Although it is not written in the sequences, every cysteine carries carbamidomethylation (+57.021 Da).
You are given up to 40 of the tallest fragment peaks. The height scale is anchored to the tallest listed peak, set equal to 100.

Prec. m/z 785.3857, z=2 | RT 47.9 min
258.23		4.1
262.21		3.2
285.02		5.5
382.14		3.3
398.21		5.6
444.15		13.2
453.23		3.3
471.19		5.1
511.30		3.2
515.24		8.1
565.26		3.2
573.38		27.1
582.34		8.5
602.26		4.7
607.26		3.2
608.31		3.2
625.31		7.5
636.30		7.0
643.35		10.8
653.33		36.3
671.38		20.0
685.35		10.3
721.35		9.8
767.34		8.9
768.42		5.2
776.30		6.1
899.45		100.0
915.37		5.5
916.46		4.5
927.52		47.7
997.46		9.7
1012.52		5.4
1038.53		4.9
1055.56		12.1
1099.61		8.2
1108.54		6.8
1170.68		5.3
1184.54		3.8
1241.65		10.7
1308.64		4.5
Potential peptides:
1) SLGAGEQPEQPTIDK 0.99
Mods: none; Chemical formula: C66H108N18O26; Theoretical neutral mass: 1568.7682 Da; Cleavages seen: 8 of 14; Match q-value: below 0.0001; From protein: Signal recognition particle SRP54 subunit M-domain domain-containing protein (AB1Y20_016434, A0AB34ICQ4); Protein positions: 66-80; Organism: Prymnesium parvum; Precursor neutral mass: 1568.757 Da; Order not fixed by the main ion series: S1-L2, P8-Q10, P11-I13, D14-K15
Fragment assignments: 258.23 = b3, 262.21 = y2, 515.24 = b6, 573.38 = y5, 625.31 = b7-H2O, 643.35 = b7, 685.35 = y13^2+, 927.52 = y8, 997.46 = b10, 1038.53 = y9-NH3, 1055.56 = y9, 1184.54 = y10, 1241.65 = y11, 1308.64 = b13

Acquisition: Sampled organism(s): Prymnesium parvum. Sample conditions: strain: 12B1; material: lyophilized cell pellet; extract: tryptic peptides (urea/SDS lysate). The protein sample was treated with trypsin for digestion. Instrument: Orbitrap Fusion, CID. MS2 resolution: low (0.5 m/z tolerance).